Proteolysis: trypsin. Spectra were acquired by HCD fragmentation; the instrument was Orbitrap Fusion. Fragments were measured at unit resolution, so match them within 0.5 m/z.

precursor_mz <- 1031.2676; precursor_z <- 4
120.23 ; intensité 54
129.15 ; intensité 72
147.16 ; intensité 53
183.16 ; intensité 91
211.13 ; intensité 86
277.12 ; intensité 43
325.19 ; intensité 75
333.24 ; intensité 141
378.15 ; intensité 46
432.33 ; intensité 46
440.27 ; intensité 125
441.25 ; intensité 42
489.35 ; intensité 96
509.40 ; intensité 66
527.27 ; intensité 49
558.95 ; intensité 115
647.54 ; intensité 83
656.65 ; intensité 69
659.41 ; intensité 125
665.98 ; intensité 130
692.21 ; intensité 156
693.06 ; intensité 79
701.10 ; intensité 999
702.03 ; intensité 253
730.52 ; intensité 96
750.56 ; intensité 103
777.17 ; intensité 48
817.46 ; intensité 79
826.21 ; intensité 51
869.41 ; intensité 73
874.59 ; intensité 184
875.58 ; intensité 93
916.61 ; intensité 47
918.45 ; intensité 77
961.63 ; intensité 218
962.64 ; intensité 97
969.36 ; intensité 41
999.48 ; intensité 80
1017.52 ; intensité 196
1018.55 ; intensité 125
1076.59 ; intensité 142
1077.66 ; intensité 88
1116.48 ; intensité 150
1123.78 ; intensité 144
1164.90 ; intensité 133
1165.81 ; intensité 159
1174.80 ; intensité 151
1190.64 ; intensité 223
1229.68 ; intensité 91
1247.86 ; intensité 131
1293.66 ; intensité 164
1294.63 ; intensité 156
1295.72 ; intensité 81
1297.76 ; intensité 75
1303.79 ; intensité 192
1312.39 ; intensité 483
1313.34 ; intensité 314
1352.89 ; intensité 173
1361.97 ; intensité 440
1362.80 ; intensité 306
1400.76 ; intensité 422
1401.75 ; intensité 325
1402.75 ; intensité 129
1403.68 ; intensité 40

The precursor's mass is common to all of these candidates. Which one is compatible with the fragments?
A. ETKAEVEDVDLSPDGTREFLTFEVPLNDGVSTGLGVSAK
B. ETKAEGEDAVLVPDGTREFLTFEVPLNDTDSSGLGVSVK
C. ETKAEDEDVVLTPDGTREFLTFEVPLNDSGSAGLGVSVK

Candidate C: ETKAEDEDVVLTPDGTREFLTFEVPLNDSGSAGLGVSVK. Matched b and y ions by option: 10 for A, 8 for B and 27 for C.

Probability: 99%
Peak labels: 120.23 imm(F) | 129.15 y1-H2O | 147.16 y1 | 333.24 y3 | 432.33 y4 | 489.35 y5 | 509.40 b9++ | 558.95 b10++ | 659.41 y7 | 665.98 b12++ | 701.10 y15++ | 730.52 y8 | 750.56 y16++ | 817.46 y9 | 874.59 y10 | 875.58 y10 isotope | 918.45 b8 | 961.63 y11 | 962.64 y11 isotope | 999.48 b9-H2O | 1017.52 b9 | 1018.55 b9 isotope | 1076.59 y12 | 1077.66 y12 isotope | 1116.48 b10 | 1123.78 b20++ | 1190.64 y13 | 1229.68 b11 | 1247.86 b22++ | 1303.79 y14 | 1312.39 b23++ | 1352.89 b24-H2O++ | 1361.97 b24++ | 1400.76 y15 | 1401.75 y15 isotope